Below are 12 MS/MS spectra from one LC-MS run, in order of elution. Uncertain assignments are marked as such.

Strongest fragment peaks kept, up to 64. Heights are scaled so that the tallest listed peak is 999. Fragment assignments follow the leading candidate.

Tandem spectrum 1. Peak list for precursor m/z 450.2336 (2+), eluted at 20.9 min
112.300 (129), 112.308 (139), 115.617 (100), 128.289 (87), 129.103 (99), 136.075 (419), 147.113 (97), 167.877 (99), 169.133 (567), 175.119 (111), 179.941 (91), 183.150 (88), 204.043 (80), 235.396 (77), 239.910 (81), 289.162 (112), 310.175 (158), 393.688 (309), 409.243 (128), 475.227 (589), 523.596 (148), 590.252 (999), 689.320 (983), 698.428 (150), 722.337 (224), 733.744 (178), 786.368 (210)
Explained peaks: y1 +R = 175.119 | y2 +N = 289.162 | y4 +GE = 475.227 | y5 +D = 590.252 | y6 +V = 689.320 | y7 +P = 786.368 | y7^2 = 393.688 | a2 = 183.150
Peptide call: IPVDGENR (prob. 0.99)

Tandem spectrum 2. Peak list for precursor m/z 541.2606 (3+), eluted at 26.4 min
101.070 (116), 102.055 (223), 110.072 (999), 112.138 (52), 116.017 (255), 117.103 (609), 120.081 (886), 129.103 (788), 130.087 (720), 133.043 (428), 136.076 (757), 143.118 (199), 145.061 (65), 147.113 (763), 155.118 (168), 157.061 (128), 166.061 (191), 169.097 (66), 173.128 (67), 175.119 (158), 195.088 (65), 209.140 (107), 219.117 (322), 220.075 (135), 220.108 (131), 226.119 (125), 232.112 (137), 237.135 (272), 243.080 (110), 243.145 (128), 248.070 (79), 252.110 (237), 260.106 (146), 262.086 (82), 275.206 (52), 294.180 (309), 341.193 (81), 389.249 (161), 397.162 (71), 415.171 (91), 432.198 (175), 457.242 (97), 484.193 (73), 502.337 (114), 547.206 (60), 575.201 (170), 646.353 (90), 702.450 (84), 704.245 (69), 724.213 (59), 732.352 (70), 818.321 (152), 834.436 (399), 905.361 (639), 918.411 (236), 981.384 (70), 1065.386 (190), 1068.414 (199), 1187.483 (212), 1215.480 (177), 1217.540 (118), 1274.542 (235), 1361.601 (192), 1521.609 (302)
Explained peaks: y1 +K = 147.113 | y2 +K = 275.206 | y3 +N = 389.249 | y4 +I = 502.337 | y6 +SL = 702.450 | b2 +HN = 252.110 | b3 +Y = 415.171 | b4 +C(cam) = 575.201 | b5 +E = 704.245 | y1-H2O = 129.103 | y1-NH3 = 130.087 | b3-H2O = 397.162 | a4 = 547.206 | imm E = 102.055 | imm H = 110.072 | imm C(cam) = 133.043 | imm Y = 136.076
Peptide call: HNYC(cam)ETDSLINKK (prob. 0.99)

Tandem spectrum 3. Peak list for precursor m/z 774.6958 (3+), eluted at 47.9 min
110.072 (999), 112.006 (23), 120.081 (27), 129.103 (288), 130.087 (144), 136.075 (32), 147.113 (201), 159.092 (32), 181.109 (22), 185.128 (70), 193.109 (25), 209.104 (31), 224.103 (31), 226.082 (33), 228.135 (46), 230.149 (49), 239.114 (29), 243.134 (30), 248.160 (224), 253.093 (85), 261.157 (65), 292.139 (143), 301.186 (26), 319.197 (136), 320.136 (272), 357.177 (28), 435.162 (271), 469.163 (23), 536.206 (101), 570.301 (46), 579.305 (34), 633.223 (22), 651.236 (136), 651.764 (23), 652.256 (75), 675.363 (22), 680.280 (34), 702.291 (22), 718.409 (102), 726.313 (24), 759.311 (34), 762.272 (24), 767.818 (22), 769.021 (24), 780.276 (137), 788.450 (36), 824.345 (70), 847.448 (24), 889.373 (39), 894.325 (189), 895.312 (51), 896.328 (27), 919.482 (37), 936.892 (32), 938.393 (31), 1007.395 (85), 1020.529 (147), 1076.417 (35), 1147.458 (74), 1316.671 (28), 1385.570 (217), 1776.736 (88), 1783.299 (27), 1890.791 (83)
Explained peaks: y1 +K = 147.113 | y2 +T = 248.160 | y3 +A = 319.197 | y6 +ENL = 675.363 | y7 +L = 788.450 | y8 +M = 919.482 | y9 +T = 1020.529 | y10^2 +H = 579.305 | b3 +(pyro)-QAH = 320.136 | b4 +D = 435.162 | b5 +T = 536.206 | b6 +D = 651.236 | b7 +E = 780.276 | b8 +N = 894.325 | b9 +L = 1007.395 | b12^2 +SAH = 651.764 | b13^2 +T = 702.291 | b14^2 +M = 767.818 | b15^2 +L = 824.345 | b16 +E = 1776.736 | b17 +N = 1890.791 | y1-H2O = 129.103 | y1-NH3 = 130.087 | y2-H2O = 230.149 | y3-H2O = 301.186 | y10-H2O^2 = 570.301 | b6-H2O = 633.223 | b7-H2O = 762.272 | b10-H2O = 1076.417 | b11-H2O = 1147.458 | b13-H2O = 1385.570 | b14-NH3^2 = 759.311 | b17-H2O^2 = 936.892 | a3 = 292.139 | precursor-NH3^3 = 769.021 | internal AH-CO = 181.109 | internal LA = 185.128 | internal AH = 209.104 | internal NL = 228.135 | internal HT = 239.114 | internal LE = 243.134 | internal HD = 253.093 | internal ENL = 357.177 | internal HDTD = 469.163 | imm H = 110.072
Peptide call: (pyro)-QAHDTDENLSAHTMLENLATK (prob. 0.99)

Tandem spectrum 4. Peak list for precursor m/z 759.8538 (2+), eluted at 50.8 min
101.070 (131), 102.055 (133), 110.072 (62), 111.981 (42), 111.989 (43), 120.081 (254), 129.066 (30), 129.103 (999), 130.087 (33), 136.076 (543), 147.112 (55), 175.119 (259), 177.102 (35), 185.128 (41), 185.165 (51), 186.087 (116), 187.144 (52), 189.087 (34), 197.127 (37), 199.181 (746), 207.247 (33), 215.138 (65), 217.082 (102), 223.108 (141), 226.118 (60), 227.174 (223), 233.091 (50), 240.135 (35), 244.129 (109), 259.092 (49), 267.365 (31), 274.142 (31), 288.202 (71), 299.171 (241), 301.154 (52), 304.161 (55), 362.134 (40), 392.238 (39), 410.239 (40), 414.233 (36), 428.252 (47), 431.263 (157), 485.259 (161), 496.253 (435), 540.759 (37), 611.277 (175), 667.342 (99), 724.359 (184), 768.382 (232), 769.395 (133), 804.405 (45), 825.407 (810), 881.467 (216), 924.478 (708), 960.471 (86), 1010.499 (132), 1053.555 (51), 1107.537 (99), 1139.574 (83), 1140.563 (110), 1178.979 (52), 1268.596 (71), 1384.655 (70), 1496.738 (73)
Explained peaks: y1 +R = 175.119 | y2 +E = 304.161 | y5 +SYL = 667.342 | y6 +T = 768.382 | y7 +L = 881.467 | y8 +E = 1010.499 | y9 +E = 1139.574 | y10 +E = 1268.596 | b2-H2O = 233.091 | b3-H2O = 362.134 | a2 = 223.108 | imm E = 102.055 | imm Y = 136.076
Peptide call: YSEEELTSYLER (prob. 0.99)
Looks chimeric with: LIADKLEIDESKVTLDSSFR (3+, m/z 760.41): b2 = 227.174 | y4 = 496.253 | y5 = 611.277 | y6 = 724.359 | y7 = 825.407 | y8 = 924.478

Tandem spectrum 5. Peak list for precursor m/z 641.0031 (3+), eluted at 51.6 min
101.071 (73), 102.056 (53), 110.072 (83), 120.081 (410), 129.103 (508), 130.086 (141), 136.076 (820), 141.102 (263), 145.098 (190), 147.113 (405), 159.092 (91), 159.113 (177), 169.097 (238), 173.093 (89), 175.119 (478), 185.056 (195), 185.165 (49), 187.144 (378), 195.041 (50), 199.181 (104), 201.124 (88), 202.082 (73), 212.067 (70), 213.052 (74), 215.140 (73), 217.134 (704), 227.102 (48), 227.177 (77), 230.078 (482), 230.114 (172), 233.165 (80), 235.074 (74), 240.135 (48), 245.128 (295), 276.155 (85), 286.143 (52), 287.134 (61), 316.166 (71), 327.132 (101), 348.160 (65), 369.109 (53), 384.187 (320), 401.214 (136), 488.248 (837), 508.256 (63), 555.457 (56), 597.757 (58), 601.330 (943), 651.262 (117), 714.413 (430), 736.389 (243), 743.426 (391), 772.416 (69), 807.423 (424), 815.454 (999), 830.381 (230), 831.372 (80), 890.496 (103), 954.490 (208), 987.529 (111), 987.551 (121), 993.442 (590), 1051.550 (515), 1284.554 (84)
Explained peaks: y1 +R = 175.119 | y3 +PE = 401.214 | y4 +S = 488.248 | y5 +L = 601.330 | y6 +L = 714.413 | y7 +T = 815.454 | b2 +TA = 173.093 | b3 +G = 230.114 | b8 = 830.381 | b9 +Y = 993.442 | y2-NH3 = 287.134 | y3-NH3 = 384.187 | a2 = 145.098 | internal IT-CO = 187.144 | internal LL-CO = 199.181 | internal LS = 201.124 | internal IT = 215.140 | internal PE = 227.102 | internal LL = 227.177 | imm E = 102.056 | imm Y = 136.076
Peptide call: TAGLKEDDYITLLSPER (prob. 0.99)

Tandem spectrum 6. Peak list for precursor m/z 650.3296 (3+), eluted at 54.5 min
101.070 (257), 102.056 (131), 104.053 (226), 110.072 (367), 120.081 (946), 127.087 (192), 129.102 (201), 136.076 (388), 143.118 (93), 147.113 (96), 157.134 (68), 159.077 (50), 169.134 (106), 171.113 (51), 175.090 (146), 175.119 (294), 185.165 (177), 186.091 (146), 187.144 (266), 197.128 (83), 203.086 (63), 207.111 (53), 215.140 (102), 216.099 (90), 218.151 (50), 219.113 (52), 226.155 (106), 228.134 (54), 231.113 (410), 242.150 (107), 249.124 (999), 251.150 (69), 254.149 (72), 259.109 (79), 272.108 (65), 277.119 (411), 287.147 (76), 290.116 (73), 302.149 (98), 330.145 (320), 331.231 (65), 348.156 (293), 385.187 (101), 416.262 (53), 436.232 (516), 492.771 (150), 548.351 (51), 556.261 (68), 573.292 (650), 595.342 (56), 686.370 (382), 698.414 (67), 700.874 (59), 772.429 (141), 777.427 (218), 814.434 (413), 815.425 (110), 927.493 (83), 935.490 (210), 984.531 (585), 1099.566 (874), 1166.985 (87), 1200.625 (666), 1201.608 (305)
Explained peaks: y1 +R = 175.119 | y4 +GGF = 436.232 | y5 +H = 573.292 | y5^2 = 287.147 | y6 +L = 686.370 | y7 +Q = 814.434 | y9 +GI = 984.531 | y9^2 = 492.771 | b2 +EF = 277.119 | b3 +A = 348.156 | y5-NH3 = 556.261 | b2-H2O = 259.109 | b3-H2O = 330.145 | a1 = 102.056 | a2 = 249.124 | internal GI-CO = 143.118 | internal GT = 159.077 | internal GI = 171.113 | internal AM-CO = 175.090 | internal TI-CO = 187.144 | internal TI-H2O = 197.128 | internal AM = 203.086 | internal TI = 215.140 | internal TN = 216.099 | internal FA = 219.113 | internal IQ = 242.150 | internal LH = 251.150 | internal MGT-H2O = 272.108 | internal MGT = 290.116 | imm Q = 101.070 | imm M = 104.053 | imm H = 110.072 | imm F = 120.081
Peptide call: EFAMGTITNGIQLHGGFR (prob. 0.90)

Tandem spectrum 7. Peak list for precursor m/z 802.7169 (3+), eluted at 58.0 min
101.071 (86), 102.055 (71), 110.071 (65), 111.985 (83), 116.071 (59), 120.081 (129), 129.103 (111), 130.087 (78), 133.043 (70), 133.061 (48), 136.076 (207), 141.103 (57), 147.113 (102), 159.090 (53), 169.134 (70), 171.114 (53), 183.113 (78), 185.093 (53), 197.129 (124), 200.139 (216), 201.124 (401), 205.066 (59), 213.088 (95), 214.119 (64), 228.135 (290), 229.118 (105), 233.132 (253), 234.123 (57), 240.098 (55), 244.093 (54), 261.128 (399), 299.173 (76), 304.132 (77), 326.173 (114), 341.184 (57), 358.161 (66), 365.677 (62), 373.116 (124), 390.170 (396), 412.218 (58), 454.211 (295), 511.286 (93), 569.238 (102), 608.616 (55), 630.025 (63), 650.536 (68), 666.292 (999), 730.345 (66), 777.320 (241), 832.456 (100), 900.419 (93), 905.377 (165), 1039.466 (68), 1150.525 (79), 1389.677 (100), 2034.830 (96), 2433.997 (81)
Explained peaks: y1 +K = 147.113 | y3 +C(cam)F = 454.211 | y4 +D = 569.238 | y5 +P = 666.292 | y9 = 1150.525 | b2 +M(ox)L = 261.128 | b3 +E = 390.170 | b7 = 730.345 | y1-H2O = 129.103 | y1-NH3 = 130.087 | y6-NH3 = 777.320 | y7-NH3 = 905.377 | b2-CH4SO = 197.129 | b3-CH4SO = 326.173 | a2 = 233.132 | internal AV = 171.114 | internal PS = 185.093 | internal NL-CO = 200.139 | internal DI-CO = 201.124 | internal PD = 213.088 | internal VN = 214.119 | internal NL = 228.135 | internal DI = 229.118 | internal PSVG = 341.184 | internal LED = 358.161 | internal PDC(cam) = 373.116 | internal PSVGA = 412.218 | internal PSVGAV = 511.286 | imm Q = 101.071 | imm E = 102.055 | imm F = 120.081 | imm C(cam) = 133.043
Peptide call: M(ox)LEPSVGAVNLEDIQQPDC(cam)FK (prob. 0.90)

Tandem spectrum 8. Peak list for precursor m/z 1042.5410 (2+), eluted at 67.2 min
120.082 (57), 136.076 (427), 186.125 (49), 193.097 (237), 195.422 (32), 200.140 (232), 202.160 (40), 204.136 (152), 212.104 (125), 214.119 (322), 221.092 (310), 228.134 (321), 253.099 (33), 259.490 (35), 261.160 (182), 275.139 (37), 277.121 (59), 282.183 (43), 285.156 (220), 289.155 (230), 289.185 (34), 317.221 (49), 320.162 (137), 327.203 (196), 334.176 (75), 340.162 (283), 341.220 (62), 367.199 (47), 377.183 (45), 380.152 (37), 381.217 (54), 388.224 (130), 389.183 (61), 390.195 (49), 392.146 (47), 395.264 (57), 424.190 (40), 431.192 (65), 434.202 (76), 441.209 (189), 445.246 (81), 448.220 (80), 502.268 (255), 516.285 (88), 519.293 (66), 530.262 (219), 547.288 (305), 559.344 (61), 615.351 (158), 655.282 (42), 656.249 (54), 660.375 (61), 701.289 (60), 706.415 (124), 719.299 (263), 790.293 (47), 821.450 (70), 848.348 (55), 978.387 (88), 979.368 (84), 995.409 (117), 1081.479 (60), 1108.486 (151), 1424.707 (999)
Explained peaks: y2 +GK = 204.136 | y3 +L = 317.221 | y5 +EL = 559.344 | y6 +F = 706.415 | y7 +D = 821.450 | y12 = 1424.707 | b2 +GY = 221.092 | b3 +V = 320.162 | b4 +N = 434.202 | b5 +L = 547.288 | b6 +I = 660.375 | y2-H2O = 186.125 | b5-NH3 = 530.262 | a2 = 193.097 | a5 = 519.293 | internal VNL = 327.203 | internal PNQ = 340.162 | internal NLI = 341.220 | internal YVN = 377.183 | internal DFE = 392.146 | internal PNQT = 441.209 | internal PNQTYD = 719.299 | imm F = 120.082 | imm Y = 136.076
Peptide call: GYVNLIPNQTYDFELLGK (prob. 0.99)

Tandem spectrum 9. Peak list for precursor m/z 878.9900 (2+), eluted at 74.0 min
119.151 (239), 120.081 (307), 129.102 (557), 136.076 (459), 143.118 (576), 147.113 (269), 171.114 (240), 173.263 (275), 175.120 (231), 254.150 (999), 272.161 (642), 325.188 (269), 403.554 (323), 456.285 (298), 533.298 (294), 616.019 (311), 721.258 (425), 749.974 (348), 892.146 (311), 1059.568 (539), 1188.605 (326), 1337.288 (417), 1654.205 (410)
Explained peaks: y1 +K = 147.113 | y5 = 533.298 | y10 = 1059.568 | y11 +E = 1188.605 | b2 +GI = 171.114 | b3 +T = 272.161 | b5 +LA = 456.285 | y1-H2O = 129.102 | b3-H2O = 254.150 | a2 = 143.118
Peptide call: GITLAIEAIVENASDIK (prob. 0.90)

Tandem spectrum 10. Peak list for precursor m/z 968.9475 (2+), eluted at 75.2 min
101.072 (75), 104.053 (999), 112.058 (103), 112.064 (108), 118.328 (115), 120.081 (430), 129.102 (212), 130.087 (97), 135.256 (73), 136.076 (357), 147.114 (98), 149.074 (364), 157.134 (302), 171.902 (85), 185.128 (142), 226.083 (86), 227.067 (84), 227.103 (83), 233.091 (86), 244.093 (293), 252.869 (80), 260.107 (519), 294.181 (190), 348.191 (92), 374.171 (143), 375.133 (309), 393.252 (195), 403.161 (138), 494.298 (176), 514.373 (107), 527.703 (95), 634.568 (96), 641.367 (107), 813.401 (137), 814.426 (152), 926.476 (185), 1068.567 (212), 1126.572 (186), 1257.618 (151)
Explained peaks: y1 +K = 147.114 | y2 +F = 294.181 | y3 +V = 393.252 | y4 +T = 494.298 | y5 +F = 641.367 | y10 = 1126.572 | y11 +M = 1257.618 | b2 +MQ = 260.107 | b3 +D = 375.133 | y1-H2O = 129.102 | y1-NH3 = 130.087 | internal QD = 244.093 | internal FTV = 348.191 | imm Q = 101.072 | imm M = 104.053 | imm F = 120.081
Peptide call: MQDASFMAELGDFTVFK (prob. 0.99)

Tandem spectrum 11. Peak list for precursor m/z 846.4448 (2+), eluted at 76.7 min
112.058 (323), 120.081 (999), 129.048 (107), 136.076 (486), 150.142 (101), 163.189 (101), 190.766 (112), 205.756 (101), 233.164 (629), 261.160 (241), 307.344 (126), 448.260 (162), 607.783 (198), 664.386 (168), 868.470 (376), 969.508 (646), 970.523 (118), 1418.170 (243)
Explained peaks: y6 = 664.386 | y8 +GF = 868.470 | y9 +T = 969.508 | b2 +FI = 261.160 | a2 = 233.164 | imm F = 120.081 | imm Y = 136.076
Peptide call: FIADYLTGFGLAFTR (prob. 0.90)

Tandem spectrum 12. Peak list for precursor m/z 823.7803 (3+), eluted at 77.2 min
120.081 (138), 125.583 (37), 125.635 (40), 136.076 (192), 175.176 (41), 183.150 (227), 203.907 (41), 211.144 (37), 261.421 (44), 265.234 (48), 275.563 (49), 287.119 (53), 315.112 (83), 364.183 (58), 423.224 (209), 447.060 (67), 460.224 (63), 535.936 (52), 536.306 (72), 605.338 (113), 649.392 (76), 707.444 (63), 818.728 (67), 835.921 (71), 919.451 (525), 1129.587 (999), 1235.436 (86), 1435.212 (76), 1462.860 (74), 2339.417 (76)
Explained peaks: y5 = 605.338 | y8 +PGC(cam) = 919.451 | y8^2 = 460.224 | y10 +PL = 1129.587 | b3 +LYS = 364.183 | internal LP-CO = 183.150 | internal LP = 211.144 | internal PGC(cam) = 315.112 | internal PPDL = 423.224 | internal PPDLL = 536.306 | internal PPDLLL = 649.392 | imm F = 120.081 | imm Y = 136.076
Peptide call: LYSLGGTPPDLLLPLPGC(cam)PFVSR (prob. 0.60); anything else (prob. 0.40)

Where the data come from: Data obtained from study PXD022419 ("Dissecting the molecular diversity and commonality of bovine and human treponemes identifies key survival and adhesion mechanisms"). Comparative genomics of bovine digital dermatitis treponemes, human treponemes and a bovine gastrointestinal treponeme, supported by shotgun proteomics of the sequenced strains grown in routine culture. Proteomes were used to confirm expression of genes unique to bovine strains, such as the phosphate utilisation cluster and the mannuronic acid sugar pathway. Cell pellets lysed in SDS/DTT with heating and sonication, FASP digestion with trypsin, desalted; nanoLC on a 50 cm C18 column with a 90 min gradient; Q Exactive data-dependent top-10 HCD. Sample conditions: organism: Treponema pedis; material: cell pellet. Proteins were digested with trypsin. The mass spectrometer was Q Exactive.